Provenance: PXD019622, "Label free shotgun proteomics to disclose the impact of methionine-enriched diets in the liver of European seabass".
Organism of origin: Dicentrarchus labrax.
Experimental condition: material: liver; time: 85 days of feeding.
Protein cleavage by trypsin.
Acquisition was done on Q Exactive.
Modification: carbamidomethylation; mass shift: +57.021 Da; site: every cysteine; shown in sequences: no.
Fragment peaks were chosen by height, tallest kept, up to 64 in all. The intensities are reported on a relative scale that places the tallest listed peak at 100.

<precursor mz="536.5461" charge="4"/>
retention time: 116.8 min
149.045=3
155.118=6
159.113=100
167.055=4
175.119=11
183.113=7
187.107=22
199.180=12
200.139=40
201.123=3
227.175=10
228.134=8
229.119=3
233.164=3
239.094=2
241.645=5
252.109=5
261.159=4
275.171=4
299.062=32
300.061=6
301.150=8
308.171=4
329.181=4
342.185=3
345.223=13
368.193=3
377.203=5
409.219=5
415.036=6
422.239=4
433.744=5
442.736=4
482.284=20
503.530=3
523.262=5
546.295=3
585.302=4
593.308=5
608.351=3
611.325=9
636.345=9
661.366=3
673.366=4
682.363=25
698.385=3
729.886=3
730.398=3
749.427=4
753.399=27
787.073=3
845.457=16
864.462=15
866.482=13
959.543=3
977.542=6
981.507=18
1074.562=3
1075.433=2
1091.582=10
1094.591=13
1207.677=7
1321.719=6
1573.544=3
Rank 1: SVNITGLHNILDIAAEHGLR, very high, 99%
Modifications: none; Formula: C93H155N29O29; Matched intensity: 67%; Bond coverage: 14 of 19; Source protein: L-threonine 3-dehydrogenase, mitochondrial (tdh, A0A8P4K1G0)
Peaks accounted for:
  159.11 a2
  200.14 NI-28 internal
  753.40 y7
  682.36 y6
  187.11 b2
  482.28 y4
  981.51 y9
  1094.59 y10
  345.22 y3
  866.48 y8
  199.18 IL-28 internal
  175.12 y1
  227.18 IL internal
  611.33 y5
  228.13 NI internal
  301.15 b3
  1207.68 y11
  1321.72 y12
  409.22 TGLH internal
  377.20 y7^2+
  241.65 y4^2+
  433.74 y8^2+
  252.11 HN internal
  308.17 GLH internal
  329.18 NIT internal
  229.12 LD internal
  661.37 y12^2+
  201.12 LD-28 internal
  729.89 y13^2+